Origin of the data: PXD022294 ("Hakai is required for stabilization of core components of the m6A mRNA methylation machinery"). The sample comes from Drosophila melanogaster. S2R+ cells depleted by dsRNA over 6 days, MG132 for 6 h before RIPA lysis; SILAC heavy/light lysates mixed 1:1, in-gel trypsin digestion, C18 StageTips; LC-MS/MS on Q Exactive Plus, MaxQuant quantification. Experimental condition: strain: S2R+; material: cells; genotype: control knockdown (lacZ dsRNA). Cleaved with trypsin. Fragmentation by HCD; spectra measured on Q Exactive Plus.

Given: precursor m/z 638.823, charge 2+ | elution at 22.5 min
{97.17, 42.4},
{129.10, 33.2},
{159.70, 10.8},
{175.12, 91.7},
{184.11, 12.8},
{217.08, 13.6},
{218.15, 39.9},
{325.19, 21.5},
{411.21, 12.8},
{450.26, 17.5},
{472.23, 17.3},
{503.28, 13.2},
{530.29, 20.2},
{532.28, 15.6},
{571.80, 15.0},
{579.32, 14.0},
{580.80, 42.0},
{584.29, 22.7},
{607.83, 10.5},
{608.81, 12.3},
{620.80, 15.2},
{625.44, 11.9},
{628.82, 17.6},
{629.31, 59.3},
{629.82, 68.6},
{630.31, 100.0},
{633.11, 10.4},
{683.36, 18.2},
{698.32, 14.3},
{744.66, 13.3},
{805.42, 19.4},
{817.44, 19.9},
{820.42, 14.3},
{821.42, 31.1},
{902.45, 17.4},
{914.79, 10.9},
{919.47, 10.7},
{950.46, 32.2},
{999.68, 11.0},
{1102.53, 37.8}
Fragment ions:
175.12	y1
579.32	y4
805.42	y6
919.47	y7
472.23	b4
698.32	b6
1102.53	b9
902.45	y7-17
629.82	prec-18(2+)
630.31	prec-17(2+)
Rank 1: SNRNPEEFKR
Confidence in the match: 90%
Mods: none
Molecular formula: C53H85N19O18
Observed mass: 1275.631 Da